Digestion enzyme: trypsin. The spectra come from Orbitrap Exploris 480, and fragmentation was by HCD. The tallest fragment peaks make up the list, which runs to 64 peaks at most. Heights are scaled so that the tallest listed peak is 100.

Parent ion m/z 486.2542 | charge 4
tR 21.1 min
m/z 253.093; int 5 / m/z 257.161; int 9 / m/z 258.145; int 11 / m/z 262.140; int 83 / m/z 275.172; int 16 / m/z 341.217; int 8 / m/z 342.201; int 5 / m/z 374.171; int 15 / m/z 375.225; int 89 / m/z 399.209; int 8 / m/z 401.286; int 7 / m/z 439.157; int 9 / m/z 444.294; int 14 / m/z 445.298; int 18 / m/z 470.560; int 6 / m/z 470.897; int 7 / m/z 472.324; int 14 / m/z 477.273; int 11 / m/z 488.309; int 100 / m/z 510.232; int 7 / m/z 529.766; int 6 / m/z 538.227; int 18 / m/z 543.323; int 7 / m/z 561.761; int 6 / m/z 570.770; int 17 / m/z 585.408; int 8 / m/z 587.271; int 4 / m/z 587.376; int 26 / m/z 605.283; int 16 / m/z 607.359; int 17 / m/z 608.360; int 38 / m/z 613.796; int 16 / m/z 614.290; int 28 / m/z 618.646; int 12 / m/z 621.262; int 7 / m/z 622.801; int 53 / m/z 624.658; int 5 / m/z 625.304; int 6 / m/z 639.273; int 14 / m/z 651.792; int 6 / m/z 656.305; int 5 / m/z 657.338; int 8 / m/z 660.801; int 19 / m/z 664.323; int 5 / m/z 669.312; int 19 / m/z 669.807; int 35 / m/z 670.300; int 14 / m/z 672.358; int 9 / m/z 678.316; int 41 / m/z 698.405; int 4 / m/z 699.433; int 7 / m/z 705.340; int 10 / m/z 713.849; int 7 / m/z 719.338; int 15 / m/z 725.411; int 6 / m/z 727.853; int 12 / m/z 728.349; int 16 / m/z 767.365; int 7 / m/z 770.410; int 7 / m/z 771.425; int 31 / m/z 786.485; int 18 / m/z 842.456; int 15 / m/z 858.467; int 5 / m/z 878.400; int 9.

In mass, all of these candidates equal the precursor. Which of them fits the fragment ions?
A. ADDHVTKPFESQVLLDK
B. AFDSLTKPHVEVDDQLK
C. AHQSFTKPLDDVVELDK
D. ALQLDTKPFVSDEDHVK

Best fit: A

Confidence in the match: 99%
Marked peaks: 253.093 (DH internal); 262.140 (y2); 341.217 (QVL internal); 342.201 (LLD internal); 374.171 (PFE internal); 375.225 (y3); 439.157 (b4); 488.309 (y4); 510.232 (a5); 538.227 (b5); 561.761 (b10-H2O 2+); 570.770 (b10 2+); 587.376 (y5); 605.283 (b11-H2O 2+); 614.290 (b11 2+); 621.262 (b6-H2O); 639.273 (b6); 669.312 (b12-H2O 2+); 669.807 (b12-NH3 2+); 678.316 (b12 2+); 698.405 (y6-NH3); 719.338 (b13-NH3 2+); 727.853 (b13 2+); 728.349 (b13 2+ iso1); 767.365 (b7)